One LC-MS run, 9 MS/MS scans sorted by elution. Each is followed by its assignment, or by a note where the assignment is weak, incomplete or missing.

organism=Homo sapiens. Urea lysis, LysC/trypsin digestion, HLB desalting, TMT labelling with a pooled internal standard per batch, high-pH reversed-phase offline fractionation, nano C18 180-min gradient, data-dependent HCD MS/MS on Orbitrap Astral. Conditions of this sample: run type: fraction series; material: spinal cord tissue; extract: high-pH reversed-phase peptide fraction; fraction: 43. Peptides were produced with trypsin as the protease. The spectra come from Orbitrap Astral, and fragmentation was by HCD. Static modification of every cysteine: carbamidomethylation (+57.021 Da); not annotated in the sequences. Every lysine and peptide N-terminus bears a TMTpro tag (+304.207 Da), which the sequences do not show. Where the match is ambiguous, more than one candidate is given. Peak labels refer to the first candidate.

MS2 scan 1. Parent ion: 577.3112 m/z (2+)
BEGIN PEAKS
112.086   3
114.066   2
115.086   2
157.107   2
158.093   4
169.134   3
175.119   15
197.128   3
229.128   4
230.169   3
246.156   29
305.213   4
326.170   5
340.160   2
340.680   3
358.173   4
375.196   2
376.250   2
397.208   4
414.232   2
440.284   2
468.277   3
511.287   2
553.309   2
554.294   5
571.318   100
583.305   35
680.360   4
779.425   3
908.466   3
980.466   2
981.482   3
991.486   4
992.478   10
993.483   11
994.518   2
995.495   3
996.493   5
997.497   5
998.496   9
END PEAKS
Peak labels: 175.119 is y1+, 246.156 is y2+, 375.196 is y3+, 571.318 is y5+, 468.277 is b1+, 583.305 is b2+, 680.360 is b3+, 779.425 is b4+, 908.466 is b5+, 157.107 is y1-H2O+, 158.093 is y1-NH3+, 229.128 is y2-NH3+, 358.173 is y3-NH3+, 553.309 is y5-H2O+, 554.294 is y5-NH3+, 440.284 is a1+, 169.134 is int(PV-CO), 197.128 is int(PV), 326.170 is int(PVE), 397.208 is int(PVEA), 112.086 is imm. R-NH3, 305.213 is whole tag
Suggested sequence: YDPVEAR [99%]
Modifications: only the fixed ones
Mass error: -1.8 ppm
Bond coverage: 6 of 6
From protein: Microtubule-associated protein RP/EB family member 2 (MAPRE2, Q15555)
Measured neutral mass: 1152.608 Da
Termini: one end was not made by the enzyme
Residues whose order the peaks leave open: none

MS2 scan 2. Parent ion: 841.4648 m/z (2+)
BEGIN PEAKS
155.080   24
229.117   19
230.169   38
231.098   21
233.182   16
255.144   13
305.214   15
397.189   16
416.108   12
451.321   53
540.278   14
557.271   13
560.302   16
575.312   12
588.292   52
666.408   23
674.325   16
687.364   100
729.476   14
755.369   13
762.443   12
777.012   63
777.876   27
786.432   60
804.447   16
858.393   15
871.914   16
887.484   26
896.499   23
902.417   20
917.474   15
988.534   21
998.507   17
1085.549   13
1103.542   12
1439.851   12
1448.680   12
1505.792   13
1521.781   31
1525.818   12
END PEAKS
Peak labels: 451.321 is y1+, 666.408 is y3+, 896.499 is y5+, 588.292 is b3+, 687.364 is b4+, 786.432 is b5+, 887.484 is b6+, 1103.542 is b8+, 998.507 is b7-H2O+, 1085.549 is b8-H2O+, 560.302 is a3+, 229.117 is int(EV), 231.098 is int(TE), 305.214 is whole tag
Suggested sequence: N(-17.03)GEVVTESQK [70%]
Measured neutral mass: 1680.915 Da

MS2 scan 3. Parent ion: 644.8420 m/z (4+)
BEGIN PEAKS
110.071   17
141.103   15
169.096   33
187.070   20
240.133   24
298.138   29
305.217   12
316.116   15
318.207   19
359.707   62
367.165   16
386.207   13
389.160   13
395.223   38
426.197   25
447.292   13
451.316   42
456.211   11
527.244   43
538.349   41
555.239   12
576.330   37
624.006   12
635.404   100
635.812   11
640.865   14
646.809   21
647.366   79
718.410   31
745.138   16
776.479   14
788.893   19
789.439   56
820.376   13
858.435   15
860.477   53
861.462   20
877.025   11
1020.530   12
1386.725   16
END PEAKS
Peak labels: 451.316 is y1+, 538.349 is y2+, 635.404 is y3+, 318.207 is y3++, 858.435 is y15++, 447.292 is b2+, 576.330 is b3+, 647.366 is b4+, 718.410 is b5+, 789.439 is b6+, 860.477 is b7+, 1386.725 is b13+, 141.103 is int(AP-CO), 169.096 is int(AP), 187.070 is int(GE), 240.133 is int(AAP), 298.138 is int(PAE), 316.116 is int(GEE), 426.197 is int(PAAGE), 456.211 is int(PAESA), 527.244 is int(PAESAA), 555.239 is int(PAAGEE)
Suggested sequence: AAEAAAAPAESAAPAAGEEPSK selected as M+1 [90%]
Modifications: only the fixed ones
Bond coverage: 10 of 21
From protein: Brain acid soluble protein 1 (BASP1, P80723)
Measured neutral mass: 2575.339 Da (M+1 peak)
Residues whose order the peaks leave open: A1-A2, P8-A13, P14-E19

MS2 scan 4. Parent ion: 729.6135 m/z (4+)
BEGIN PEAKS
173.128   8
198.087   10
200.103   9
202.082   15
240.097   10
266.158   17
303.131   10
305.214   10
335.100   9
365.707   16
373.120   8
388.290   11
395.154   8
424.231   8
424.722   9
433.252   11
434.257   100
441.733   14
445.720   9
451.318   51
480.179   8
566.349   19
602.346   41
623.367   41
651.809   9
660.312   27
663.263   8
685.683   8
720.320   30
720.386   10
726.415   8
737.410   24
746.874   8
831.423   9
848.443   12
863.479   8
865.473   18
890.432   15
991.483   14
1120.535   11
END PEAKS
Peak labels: 451.318 is y1+, 566.349 is y2+, 623.367 is y3+, 737.410 is y4+, 865.473 is y5+, 434.257 is b1+, 602.346 is b3+, 890.432 is b5+, 991.483 is b6+, 1120.535 is b7+, 720.386 is y4-NH3+, 848.443 is y5-NH3+, 424.231 is y5-H2O++, 424.722 is y5-NH3++, 200.103 is int(AQ), 202.082 is int(NS), 303.131 is int(TNS), 305.214 is whole tag
Suggested sequence: EPAQCTEQATVDTNSLQNGDK selected as M+1 [99%]
Modifications: only the fixed ones
Bond coverage: 10 of 20
From protein: Breast carcinoma-amplified sequence 1 (BCAS1, O75363)
Measured neutral mass: 2914.425 Da (M+1 peak)
Residues whose order the peaks leave open: P2-A3, Q4-C5, Q8-L16

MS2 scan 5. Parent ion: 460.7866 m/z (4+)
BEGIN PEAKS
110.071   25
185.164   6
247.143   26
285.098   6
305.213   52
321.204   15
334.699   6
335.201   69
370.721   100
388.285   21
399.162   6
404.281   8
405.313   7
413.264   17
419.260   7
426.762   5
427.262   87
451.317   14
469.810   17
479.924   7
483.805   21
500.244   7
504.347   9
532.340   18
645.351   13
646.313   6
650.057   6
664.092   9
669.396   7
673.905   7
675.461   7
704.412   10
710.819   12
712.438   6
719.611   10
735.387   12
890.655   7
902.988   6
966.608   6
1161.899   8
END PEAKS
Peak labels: 451.317 is y1+, 419.260 is b1+, 532.340 is b2+, 669.396 is b3+, 335.201 is b3++, 370.721 is b4++, 427.262 is b5++, 966.608 is b6+, 483.805 is b6++, 645.351 is y3-NH3+, 504.347 is a2+, 110.071 is imm. H, 305.213 is whole tag
Suggested sequence: NLHALILVNN(-17.03)K [35%]; else NLHALILVN(-17.03)NK [35%]
Measured neutral mass: 1839.117 Da

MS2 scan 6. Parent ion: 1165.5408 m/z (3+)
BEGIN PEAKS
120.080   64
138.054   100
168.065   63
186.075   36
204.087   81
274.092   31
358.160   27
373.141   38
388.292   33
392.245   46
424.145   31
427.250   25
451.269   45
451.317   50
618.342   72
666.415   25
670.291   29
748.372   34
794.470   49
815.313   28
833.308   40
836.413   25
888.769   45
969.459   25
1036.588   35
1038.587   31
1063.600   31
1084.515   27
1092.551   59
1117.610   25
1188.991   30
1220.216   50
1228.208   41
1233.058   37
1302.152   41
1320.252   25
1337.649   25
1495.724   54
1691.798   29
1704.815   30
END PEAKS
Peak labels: 451.317 is y1+, 666.415 is y3+, 794.470 is y4+, 1495.724 is y10+, 748.372 is y10++, 392.245 is b1+, 618.342 is b3+, 836.413 is b5+
Suggested sequence: SPEMSMQEDCISDIAPMQTDEQTNK selected as M+1 [90%]
Modifications: only the fixed ones
Bond coverage: 7 of 24
From protein: Protein O-GlcNAcase (OGA, O60502)
Measured neutral mass: 3493.601 Da (M+1 peak)
Residues whose order the peaks leave open: P2-E3, M4-S5, M6-A15, P16-E21, T23-N24

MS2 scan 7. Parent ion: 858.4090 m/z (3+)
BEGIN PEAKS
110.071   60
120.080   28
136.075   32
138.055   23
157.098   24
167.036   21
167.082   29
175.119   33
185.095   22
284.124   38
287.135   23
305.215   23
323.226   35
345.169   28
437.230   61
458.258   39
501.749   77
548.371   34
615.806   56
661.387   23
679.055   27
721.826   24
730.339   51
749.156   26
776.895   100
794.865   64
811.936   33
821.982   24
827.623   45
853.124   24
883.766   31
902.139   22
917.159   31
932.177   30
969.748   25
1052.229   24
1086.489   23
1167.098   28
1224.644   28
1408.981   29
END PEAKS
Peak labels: 458.258 is y5+, 345.169 is b3++, 437.230 is b5++, 501.749 is b6++, 615.806 is b8++, 730.339 is b10++, 794.865 is b11++, 721.826 is b10-NH3++, 284.124 is int(PAD), 110.071 is imm. H, 305.215 is whole tag
Suggested sequence: SHCIAEVENDEMPADLPSLAA [90%]
Modifications: only the fixed ones
Mass error: -2.3 ppm
Bond coverage: 7 of 20
From protein: Albumin (ALB, P02768)
Measured neutral mass: 2572.205 Da
Termini: one end was not made by the enzyme
Residues whose order the peaks leave open: S1-C3, I4-A5, V7-E8, N9-D10, M12-L16, P17-A21

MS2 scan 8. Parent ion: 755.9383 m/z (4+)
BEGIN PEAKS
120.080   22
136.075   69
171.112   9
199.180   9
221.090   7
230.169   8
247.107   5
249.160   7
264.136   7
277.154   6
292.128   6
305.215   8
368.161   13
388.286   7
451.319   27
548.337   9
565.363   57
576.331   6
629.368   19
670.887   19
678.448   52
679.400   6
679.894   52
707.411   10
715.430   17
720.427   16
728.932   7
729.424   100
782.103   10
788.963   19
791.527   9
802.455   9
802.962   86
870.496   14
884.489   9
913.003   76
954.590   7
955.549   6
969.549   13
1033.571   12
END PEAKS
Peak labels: 451.319 is y1+, 565.363 is y2+, 678.448 is y3+, 791.527 is y4+, 954.590 is y5+, 629.368 is b5++, 679.894 is b6++, 729.424 is b7++, 802.962 is b8++, 884.489 is b9++, 913.003 is b10++, 969.549 is b11++, 1033.571 is b12++, 548.337 is y2-NH3+, 670.887 is b6-H2O++, 720.427 is b7-H2O++, 171.112 is int(GL), 221.090 is int(YG), 249.160 is int(YI-CO), 264.136 is int(QY-CO), 277.154 is int(YI), 292.128 is int(QY), 368.161 is int(FYG), 120.080 is imm. F, 136.075 is imm. Y, 305.215 is whole tag
Suggested sequence: VKYEETVFYGLQYILNK selected as M+1 [99%]
Modifications: only the fixed ones
Bond coverage: 12 of 16
From protein: Nicotinamide phosphoribosyltransferase (NAMPT, P43490)
Measured neutral mass: 3019.724 Da (M+1 peak)
Residues whose order the peaks leave open: V1-E5

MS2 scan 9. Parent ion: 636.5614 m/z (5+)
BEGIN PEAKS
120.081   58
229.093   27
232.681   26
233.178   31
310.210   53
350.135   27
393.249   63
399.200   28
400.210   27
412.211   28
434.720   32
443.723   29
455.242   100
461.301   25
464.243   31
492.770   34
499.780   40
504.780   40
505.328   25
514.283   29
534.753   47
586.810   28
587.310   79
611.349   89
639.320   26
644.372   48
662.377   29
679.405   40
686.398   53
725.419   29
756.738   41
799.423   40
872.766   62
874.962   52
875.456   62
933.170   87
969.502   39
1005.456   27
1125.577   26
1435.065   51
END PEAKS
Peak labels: 679.405 is y4+, 464.243 is b6++, 587.310 is b8++, 874.962 is b13++, 662.377 is y4-NH3+, 455.242 is b6-H2O++, 504.780 is b7-H2O++, 229.093 is int(GGN), 310.210 is int(PLV), 350.135 is int(FSD), 120.081 is imm. F, 875.456 is b13++ M+1
Suggested sequence: ESHPATVFILFSDLNPLVTLGGNK selected as M+1 [60%]
Measured neutral mass: 3177.771 Da (M+1 peak)